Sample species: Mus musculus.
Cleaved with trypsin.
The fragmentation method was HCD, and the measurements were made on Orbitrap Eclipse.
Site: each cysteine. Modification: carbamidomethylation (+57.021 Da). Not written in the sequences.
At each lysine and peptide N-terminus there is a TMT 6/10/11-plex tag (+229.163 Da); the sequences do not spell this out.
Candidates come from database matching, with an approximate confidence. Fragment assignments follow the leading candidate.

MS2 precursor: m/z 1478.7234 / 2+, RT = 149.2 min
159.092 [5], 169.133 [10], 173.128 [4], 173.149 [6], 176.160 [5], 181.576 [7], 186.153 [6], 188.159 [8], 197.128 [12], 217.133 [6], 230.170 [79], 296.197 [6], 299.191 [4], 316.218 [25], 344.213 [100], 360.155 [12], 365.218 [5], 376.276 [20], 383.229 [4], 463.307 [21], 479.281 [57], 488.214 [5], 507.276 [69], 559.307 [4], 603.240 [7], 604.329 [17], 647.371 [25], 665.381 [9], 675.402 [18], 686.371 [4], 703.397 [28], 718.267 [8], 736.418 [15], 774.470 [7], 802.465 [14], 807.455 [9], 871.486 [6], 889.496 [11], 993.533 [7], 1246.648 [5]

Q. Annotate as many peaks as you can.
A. imm(W) 159.09, int PV-CO 169.13, int PV 197.13, cleaved tag 230.17, int PVV 296.20, a1 316.22, b1 344.21, int DPF 360.16, y1 376.28, int PVVS 383.23, y2 463.31, a2 479.28, int PFDQ 488.21, b2 507.28, int PFDQD 603.24, b3 604.33, y3-H2O 647.37, y3 665.38, a4 675.40, b4-NH3 686.37, b4 703.40, int PFDQDD 718.27, y4 736.42, a5 774.47, b5 802.47, y5 807.46, b6-H2O 871.49, b6 889.50, y6 993.53, b9 1246.65

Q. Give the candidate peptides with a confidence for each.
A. NYPVVSIEDPFDQDDWAAW[Oxidation]SK (prob. 0.90)

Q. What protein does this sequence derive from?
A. Gamma-enolase (Eno2, P17183), residues 286 to 306.

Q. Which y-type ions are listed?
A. y1, y2, y3, y4, y5 and y6.